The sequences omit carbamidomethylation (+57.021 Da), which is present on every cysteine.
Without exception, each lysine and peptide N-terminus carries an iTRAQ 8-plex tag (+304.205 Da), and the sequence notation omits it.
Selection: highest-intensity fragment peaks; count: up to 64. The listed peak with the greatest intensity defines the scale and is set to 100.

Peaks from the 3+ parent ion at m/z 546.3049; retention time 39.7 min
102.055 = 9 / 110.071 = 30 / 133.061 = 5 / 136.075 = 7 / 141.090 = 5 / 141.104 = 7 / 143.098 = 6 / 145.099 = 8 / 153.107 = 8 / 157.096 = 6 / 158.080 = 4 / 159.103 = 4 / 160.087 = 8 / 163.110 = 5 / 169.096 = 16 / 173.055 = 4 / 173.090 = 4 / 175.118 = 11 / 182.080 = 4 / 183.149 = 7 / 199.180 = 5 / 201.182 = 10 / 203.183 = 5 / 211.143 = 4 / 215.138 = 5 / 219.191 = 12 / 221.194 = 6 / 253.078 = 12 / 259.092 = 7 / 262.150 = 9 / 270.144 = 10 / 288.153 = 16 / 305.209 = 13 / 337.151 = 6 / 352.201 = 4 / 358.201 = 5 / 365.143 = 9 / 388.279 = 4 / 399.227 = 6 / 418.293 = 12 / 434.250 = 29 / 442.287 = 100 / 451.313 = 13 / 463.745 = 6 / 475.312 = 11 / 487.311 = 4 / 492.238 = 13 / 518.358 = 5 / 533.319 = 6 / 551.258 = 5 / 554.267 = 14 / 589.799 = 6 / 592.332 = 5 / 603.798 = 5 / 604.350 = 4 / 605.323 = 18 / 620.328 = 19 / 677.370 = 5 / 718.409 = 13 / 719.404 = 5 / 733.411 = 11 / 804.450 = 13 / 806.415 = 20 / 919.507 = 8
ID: EVSGEILITESR, 99%
Chemical formula: C63[13C]7H121N18[15N]O25
Monoisotopic mass: 1635.8986 Da
Explained intensity: 23%
Backbone bonds with an ion: 9 of 11
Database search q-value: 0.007
Protein: Beta-1,3-glucan-binding protein (C7M84_006714, A0A3R7PKG4)
What each peak is: 175.118 -> y1; 262.150 -> y2; 492.238 -> y4; 605.323 -> y5; 718.409 -> y6; 434.250 -> b1; 533.319 -> b2; 677.370 -> b4; 806.415 -> b5; 919.507 -> b6; 102.055 -> imm(E); 305.209 -> cleaved tag

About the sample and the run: Organism(s): Penaeus vannamei. Sample conditions: material: hepatopancreas; treatment: white spot syndrome virus infection; time: 12 h post infection. Protein digestion was performed with trypsin. MS used: Q Exactive HF.